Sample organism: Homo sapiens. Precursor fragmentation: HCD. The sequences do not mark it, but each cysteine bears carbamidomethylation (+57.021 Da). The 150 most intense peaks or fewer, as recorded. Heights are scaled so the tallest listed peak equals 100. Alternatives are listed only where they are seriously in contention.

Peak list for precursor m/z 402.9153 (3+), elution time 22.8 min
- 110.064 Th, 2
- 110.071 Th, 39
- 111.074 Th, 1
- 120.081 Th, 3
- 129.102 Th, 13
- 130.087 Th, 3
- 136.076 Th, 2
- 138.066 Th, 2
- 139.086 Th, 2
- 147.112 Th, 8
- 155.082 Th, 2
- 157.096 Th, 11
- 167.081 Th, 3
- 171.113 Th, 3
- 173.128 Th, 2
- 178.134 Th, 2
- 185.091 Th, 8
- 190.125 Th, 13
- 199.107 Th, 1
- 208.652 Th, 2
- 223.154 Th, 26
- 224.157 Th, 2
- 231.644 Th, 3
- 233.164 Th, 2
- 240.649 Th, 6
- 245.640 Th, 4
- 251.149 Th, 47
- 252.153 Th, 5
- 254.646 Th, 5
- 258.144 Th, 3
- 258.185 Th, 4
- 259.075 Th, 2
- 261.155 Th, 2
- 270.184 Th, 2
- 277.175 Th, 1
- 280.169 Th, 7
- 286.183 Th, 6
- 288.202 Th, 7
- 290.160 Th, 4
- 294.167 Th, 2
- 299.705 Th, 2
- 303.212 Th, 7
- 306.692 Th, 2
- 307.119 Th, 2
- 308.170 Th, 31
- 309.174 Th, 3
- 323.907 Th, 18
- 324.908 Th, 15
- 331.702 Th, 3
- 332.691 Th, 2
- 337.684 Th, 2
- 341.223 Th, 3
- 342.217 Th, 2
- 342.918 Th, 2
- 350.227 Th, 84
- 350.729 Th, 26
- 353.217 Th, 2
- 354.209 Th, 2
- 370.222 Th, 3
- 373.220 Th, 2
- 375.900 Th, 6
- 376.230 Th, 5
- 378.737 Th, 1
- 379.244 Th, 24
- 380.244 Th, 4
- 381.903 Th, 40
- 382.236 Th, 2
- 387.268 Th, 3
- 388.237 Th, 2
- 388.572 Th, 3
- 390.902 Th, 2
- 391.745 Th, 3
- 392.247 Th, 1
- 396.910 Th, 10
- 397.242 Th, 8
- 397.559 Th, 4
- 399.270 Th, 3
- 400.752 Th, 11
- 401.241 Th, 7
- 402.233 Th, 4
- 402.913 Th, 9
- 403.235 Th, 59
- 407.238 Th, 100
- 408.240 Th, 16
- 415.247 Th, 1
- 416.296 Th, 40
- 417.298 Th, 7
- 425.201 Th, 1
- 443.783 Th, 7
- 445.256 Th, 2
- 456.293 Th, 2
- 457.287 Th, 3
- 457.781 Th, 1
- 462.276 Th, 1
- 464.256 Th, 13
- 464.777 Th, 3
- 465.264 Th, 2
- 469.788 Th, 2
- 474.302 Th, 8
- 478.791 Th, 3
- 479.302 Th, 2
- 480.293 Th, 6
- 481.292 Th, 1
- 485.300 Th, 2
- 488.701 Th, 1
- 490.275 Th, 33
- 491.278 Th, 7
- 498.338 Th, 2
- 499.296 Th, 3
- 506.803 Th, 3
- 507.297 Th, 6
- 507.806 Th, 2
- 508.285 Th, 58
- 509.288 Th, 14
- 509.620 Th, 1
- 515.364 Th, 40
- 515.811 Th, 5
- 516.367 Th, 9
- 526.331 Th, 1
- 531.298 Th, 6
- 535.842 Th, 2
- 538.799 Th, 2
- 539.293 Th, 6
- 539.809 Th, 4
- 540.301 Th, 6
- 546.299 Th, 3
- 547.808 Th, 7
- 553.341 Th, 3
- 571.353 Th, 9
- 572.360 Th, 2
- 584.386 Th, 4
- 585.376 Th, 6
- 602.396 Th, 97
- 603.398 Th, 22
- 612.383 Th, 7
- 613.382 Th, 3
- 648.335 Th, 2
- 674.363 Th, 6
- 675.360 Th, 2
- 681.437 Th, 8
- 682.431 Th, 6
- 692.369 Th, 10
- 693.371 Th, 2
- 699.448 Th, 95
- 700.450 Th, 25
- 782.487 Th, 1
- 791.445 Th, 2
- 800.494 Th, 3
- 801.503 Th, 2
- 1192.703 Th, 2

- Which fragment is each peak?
  110.071 immonium H, 111.074 immonium H isotope, 129.102 y1-H2O, 130.087 y1-NH3, 147.112 y1, 157.096 int. GV, 167.081 int. PS-H2O, 171.113 int. LG, 185.091 int. PS, 199.107 int. TP, 208.652 y3^2, 223.154 a2, 224.157 a2 isotope, 245.640 b5-H2O^2, 251.149 b2, 252.153 b2 isotope, 254.646 b5^2, 258.144 int. GVT, 258.185 y4^2, 286.183 y2-NH3, 290.160 b3-H2O, 294.167 b6-H2O^2, 303.212 y2, 308.170 b3, 309.174 b3 isotope, 337.684 b7-H2O^2, 341.223 y6-H2O^2, 350.227 y6^2, 350.729 y6^2 isotope, 379.244 a4, 380.244 a4 isotope, 391.745 y7-H2O^2, 392.247 y7-H2O^2 isotope, 396.910 p-H2O^3, 397.242 int. PSVI, 399.270 y3-NH3, 400.752 y7^2, 402.913 p^3, 407.238 b4, 408.240 b4 isotope, 416.296 y3, 417.298 y3 isotope, 456.293 int. SVIR, 469.788 y9-H2O^2, 478.791 y9^2, 480.293 a5, 481.292 a5 isotope, 490.275 b5-H2O, 491.278 b5-H2O isotope, 498.338 y4-NH3, 508.285 b5, 509.288 b5 isotope, 515.364 y4, 516.367 y4 isotope, 526.331 y10-H2O^2, 553.341 int. PSVIR, 584.386 y5-H2O, 602.396 y5, 603.398 y5 isotope, 674.363 b7-H2O, 675.360 b7-H2O isotope, 681.437 y6-H2O, 692.369 b7, 693.371 b7 isotope, 699.448 y6, 700.450 y6 isotope, 782.487 y7-H2O, 791.445 b8, 800.494 y7, 801.503 y7 isotope

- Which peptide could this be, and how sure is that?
  HLGVTPSVIRK (secure)

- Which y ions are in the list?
  y1, y2, y3, y4, y5, y6, y7 and y9.

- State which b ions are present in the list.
  b2, b3, b4, b5, b7 and b8.

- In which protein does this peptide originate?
  Tripeptidyl-peptidase 1 (TPP1, O14773), residues 197 to 207.

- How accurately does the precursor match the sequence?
  The m/z should be 402.9154 in theory, so the error is -0.3 ppm.